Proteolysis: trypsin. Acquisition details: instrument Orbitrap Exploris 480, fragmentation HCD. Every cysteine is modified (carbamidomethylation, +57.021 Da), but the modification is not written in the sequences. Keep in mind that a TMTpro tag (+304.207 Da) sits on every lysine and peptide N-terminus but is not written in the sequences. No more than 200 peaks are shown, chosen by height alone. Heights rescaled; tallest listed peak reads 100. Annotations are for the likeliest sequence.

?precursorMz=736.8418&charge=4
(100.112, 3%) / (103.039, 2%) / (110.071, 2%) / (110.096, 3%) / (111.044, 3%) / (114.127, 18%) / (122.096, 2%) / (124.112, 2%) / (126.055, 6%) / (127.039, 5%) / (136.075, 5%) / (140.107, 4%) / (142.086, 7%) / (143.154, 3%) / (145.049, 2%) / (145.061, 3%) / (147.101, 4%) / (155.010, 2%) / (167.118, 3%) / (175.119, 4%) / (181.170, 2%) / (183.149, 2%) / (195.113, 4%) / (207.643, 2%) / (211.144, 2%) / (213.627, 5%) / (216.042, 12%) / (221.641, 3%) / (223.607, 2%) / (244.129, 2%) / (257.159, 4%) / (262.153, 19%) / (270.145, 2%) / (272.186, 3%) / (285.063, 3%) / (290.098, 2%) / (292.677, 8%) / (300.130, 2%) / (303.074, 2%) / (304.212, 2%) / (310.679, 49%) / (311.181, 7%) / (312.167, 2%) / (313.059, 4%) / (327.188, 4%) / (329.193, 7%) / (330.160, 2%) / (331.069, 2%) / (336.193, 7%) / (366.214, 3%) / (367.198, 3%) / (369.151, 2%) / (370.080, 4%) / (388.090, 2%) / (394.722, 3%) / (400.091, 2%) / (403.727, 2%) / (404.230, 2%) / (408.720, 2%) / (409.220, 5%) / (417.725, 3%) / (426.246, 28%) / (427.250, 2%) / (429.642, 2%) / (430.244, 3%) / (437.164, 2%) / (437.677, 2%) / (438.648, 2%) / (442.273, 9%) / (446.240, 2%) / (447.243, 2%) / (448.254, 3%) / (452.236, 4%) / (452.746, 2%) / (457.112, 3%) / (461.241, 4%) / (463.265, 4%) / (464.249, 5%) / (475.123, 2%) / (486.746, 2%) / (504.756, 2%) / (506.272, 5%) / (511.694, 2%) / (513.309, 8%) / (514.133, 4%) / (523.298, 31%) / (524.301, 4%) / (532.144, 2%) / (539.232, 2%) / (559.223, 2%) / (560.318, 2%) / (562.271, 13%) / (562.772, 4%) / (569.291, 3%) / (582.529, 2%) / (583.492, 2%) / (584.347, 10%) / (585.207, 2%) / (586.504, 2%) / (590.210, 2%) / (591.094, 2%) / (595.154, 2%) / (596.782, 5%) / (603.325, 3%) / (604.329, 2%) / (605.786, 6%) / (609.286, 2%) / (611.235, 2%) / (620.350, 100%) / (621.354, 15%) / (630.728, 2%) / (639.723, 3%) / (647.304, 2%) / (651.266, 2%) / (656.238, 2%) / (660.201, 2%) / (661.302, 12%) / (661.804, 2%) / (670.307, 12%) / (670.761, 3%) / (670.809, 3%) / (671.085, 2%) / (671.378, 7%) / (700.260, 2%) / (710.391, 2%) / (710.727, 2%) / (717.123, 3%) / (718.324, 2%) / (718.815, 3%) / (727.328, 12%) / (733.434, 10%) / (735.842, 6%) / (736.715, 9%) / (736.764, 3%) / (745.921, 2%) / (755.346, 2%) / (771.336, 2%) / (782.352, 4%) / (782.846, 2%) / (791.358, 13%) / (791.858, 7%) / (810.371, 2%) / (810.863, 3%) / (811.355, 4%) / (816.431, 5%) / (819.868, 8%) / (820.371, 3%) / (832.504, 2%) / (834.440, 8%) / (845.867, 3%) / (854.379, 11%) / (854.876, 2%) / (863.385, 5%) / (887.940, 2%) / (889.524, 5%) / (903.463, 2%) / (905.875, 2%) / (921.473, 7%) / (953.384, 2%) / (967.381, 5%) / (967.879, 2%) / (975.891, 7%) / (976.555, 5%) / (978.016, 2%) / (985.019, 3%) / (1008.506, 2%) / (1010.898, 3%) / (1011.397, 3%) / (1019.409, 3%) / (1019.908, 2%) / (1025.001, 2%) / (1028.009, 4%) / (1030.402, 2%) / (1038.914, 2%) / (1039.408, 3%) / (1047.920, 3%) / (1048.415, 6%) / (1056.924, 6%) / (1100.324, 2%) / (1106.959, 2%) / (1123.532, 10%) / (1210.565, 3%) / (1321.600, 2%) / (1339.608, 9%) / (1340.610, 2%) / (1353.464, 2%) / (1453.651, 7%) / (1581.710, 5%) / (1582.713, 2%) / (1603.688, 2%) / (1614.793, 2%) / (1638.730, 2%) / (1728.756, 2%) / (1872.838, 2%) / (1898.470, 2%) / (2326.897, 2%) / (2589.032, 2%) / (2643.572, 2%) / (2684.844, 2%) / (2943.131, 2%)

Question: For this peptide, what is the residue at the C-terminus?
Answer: Arginine (R).

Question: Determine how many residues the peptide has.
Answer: 25 residues long.

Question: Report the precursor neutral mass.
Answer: 2943.338 Da, i.e. (m/z − 1.00728) × 4.

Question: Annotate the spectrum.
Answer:
620.350  y6
310.679  y6 2+
523.298  y5
426.246  y4
262.153  y5 2+
621.354  y6 13C
791.358  b12 2+
562.271  b8 2+
661.302  b10-H2O 2+
727.328  b11 2+
216.042  imm(Y(ph))
670.307  b10 2+
854.379  b14-H2O 2+
584.347  b3
733.434  y7
1123.532  b8
442.273  b1
1339.608  b10
819.868  b13 2+
513.309  b2
834.440  b5
292.677  b3 2+
336.193  b4 2+
791.858  b12 2+ 13C
921.473  b6
671.378  b4
329.193  y3
975.891  b15-H2O 2+
311.181  y3-H2O
1453.651  b11
605.786  b9 2+
1056.924  b17 2+
1048.415  b17-NH3 2+
816.431  b5-H2O
863.385  b14 2+
136.075  imm(Y)
213.627  y4 2+
506.272  y5-NH3
1581.710  b12
976.555  y10
889.524  y9
596.782  b9-H2O 2+
409.220  y4-NH3
782.352  b12-H2O 2+
257.159  b2 2+
195.113  PP internal
175.119  y1
370.080  GSY(ph)-H2O internal
811.355  b13-NH3 2+
461.241  b6 2+
327.188  b4-H2O 2+
524.301  y5 13C
313.059  SY(ph)-H2O internal
562.772  b8 2+ 13C
452.236  b6-H2O 2+
1210.565  b9
417.725  b5 2+
167.118  PP-CO internal
145.061  GS internal
810.863  b13-H2O 2+
670.809  b10 2+ 13C
1047.920  b17-H2O 2+
1019.409  b16-H2O 2+
718.815  b11-NH3 2+
221.641  b1 2+
820.371  b13 2+ 13C
603.325  y6-NH3
1321.600  b10-H2O
388.090  GSY(ph) internal
290.098  SSD internal
661.804  b10-H2O 2+ 13C
854.876  b14-H2O 2+ 13C
211.144  IP internal
408.720  b5-H2O 2+
303.074  SY(ph)-CO internal
446.240  PPPPG internal
832.504  y8
1638.730  b13
1008.506  b7
504.756  b7 2+
312.167  y3-NH3
475.123  GSY(ph)S internal
604.329  y6-NH3 13C
1340.610  b10 13C
331.069  SY(ph) internal
300.130  NQG internal
427.250  y4 13C
110.071  imm(H)
718.324  b11-H2O 2+
183.149  IP-CO internal
1019.908  b16-H2O 2+ 13C
244.129  SGV internal
903.463  b6-H2O
1582.713  b12 13C

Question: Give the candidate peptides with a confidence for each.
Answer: HAASYSSDSENQGSY(ph)SGVIPPPPGR
Estimated probability: 90%
Competing matches: HAASYSSDSENQGS(ph)YSGVIPPPPGR [5%]
The site of the modification is ambiguous.

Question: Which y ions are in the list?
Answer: y1, y3, y4, y5, y6, y7, y8, y9 and y10.